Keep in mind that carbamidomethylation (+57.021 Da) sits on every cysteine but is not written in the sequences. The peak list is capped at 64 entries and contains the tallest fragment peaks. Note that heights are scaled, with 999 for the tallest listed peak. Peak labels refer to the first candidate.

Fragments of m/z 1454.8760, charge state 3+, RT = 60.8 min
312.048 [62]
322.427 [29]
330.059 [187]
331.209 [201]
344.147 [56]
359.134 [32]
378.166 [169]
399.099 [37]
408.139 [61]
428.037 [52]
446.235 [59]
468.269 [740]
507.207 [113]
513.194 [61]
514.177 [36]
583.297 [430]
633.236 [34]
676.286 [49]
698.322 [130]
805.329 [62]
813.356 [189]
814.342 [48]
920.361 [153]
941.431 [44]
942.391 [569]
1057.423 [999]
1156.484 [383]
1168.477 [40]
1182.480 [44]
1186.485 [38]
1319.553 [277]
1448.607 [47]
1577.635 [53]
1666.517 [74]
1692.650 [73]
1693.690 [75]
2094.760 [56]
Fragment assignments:
- 468.269: y4
- 583.297: y5 +D
- 698.322: y6 +D
- 813.356: y7 +D
- 942.391: y8 +E
- 1057.423: y9 +D
- 1156.484: y10 +V
- 1319.553: y11 +Y
- 1448.607: y12 +E
- 1577.635: y13 +E
- 1692.650: y14 +D
- 2094.760: y18
- 378.166: b3 +YDV
- 507.207: b4 +E
- 1186.485: b10
- 1168.477: b10-H2O
- 344.147: int(DVE)
- 359.134: int(DGW)
- 408.139: int(EYD)
- 513.194: int(PNGED)
Suggested sequence: YDVEYDGWGTYYEDPNGEDGDDDDEEYVDEDDDGVRH
Confidence in the match: very likely, 90%
Monoisotopic mass: 4361.6013 Da; Error: +1.1 ppm; Backbone bonds with an ion: 15 of 36; Order taken from the database: Y1-V3, Y5-T10, Y11-D19, G20-D23, G34-H37

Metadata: Protease: trypsin.